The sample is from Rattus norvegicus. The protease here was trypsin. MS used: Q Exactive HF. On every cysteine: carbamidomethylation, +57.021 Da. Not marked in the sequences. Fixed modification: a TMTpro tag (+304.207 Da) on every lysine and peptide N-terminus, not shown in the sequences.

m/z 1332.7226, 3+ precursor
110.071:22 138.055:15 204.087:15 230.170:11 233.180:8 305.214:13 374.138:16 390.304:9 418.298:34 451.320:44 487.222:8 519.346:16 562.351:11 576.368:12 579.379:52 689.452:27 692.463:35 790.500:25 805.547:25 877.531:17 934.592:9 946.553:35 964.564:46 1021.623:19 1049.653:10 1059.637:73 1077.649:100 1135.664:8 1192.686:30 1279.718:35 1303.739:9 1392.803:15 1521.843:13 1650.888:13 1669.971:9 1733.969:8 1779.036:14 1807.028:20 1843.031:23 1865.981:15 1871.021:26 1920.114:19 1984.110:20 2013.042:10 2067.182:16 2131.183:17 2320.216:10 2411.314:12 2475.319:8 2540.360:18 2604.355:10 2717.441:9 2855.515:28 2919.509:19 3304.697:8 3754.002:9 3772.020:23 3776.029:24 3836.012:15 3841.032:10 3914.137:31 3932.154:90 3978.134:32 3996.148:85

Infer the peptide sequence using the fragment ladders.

Precursor (3+) at m/z 1332.7226: neutral mass 3995.146 Da.

Here is the y series, read from the C-terminus and starting from water plus a proton (19.018):
y1 451.320: +432.302 = K(+304.21)
y2 579.379: +128.059 = Q
y3 692.463: +113.084 = L/I
y4 805.547: +113.084 = L/I
y5 934.592: +129.045 = E
y6 1021.623: +87.031 = S
y7 1135.664: +114.041 = N
y8 1192.686: +57.022 = G
y9 1279.718: +87.032 = S
y10 1392.803: +113.085 = L/I
y11 1521.843: +129.040 = E
y12 1650.888: +129.045 = E
y14 1865.981: +215.093 = possibly N + T, or Q + S (order not shown)
y15 2013.042: +147.061 = F
y 2320.216: +307.174 = an unread stretch
y 2919.509: +599.293 = an unread stretch
MH+ exceeds the last y ion by 1076.64, corresponding to an unread stretch

b ladder as read from the N-terminus, with a proton (1.007) as the base:
b1 418.298: +417.291 = L/I with the terminal +304.21
b2 519.346: +101.048 = T
b3 576.368: +57.022 = G
b4 689.452: +113.084 = L/I
b5 790.500: +101.048 = T
b6 877.531: +87.031 = S
b7 964.564: +87.033 = S
b8 1077.649: +113.085 = L/I
b10 1303.739: +226.090 = possibly E + P (order not shown)
b 1733.969: +430.230 = an unread stretch
b 1871.021: +137.052 = H
b 1984.110: +113.089 = L/I
b 2131.183: +147.073 = F
b 2475.319: +344.136 = an unread stretch
b 2604.355: +129.036 = E
b 2717.441: +113.086 = L/I
b 3304.697: +587.256 = an unread stretch
From the end of the b ladder to the whole peptide (MH+, less water): 673.45 = an unread stretch

Between the cleavages of b 1303.739 and y 2320.216, by the precursor mass: 373.21 = an unread stretch
Between the cleavages of b 1733.969 and y 2320.216, by the precursor mass: 57.02 = G

Result: LTGLTSSL[226.090 Da][373.21 Da]GHLF[215.093 Da]EELSGNSELLQK, incomplete where a mass is shown. L = Leu or Ile.

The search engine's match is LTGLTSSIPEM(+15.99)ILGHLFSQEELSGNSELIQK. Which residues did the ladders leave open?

226.090 = PE (calculated 226.095)
373.21 = M(+15.99)IL (calculated 373.204)
215.093 = SQ (calculated 215.091)
Total: 3995.142 Da calculated, 3995.146 Da from the precursor.

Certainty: 0.99
Assigned peaks: 110.071 -> H immonium; 305.214 -> tag ion; 374.138 -> PEM(+15.99) internal; 390.304 -> a1; 418.298 -> b1; 451.320 -> y1; 487.222 -> IPEM(+15.99) internal; 519.346 -> b2; 562.351 -> y2-NH3; 576.368 -> b3; 579.379 -> y2; 689.452 -> b4; 692.463 -> y3; 790.500 -> b5; 805.547 -> y4; 877.531 -> b6; 934.592 -> y5; 946.553 -> b7-H2O; 964.564 -> b7; 1021.623 -> y6; 1049.653 -> a8; 1059.637 -> b8-H2O; 1077.649 -> b8; 1135.664 -> y7; 1192.686 -> y8; 1279.718 -> y9; 1303.739 -> b10; 1392.803 -> y10; 1521.843 -> y11; 1650.888 -> y12; 1669.971 -> b14-CH4SO; 1733.969 -> b14; 1807.028 -> b15-CH4SO; 1843.031 -> a15; 1865.981 -> y14; 1871.021 -> b15; 1920.114 -> b16-CH4SO; 1984.110 -> b16; 2013.042 -> y15; 2067.182 -> b17-CH4SO; 2131.183 -> b17; 2320.216 -> y18; 2411.314 -> b20-CH4SO; 2475.319 -> b20; 2540.360 -> b21-CH4SO; 2604.355 -> b21; 2717.441 -> b22; 2855.515 -> y23-CH4SO; 2919.509 -> y23; 3304.697 -> b28; 3996.148 -> p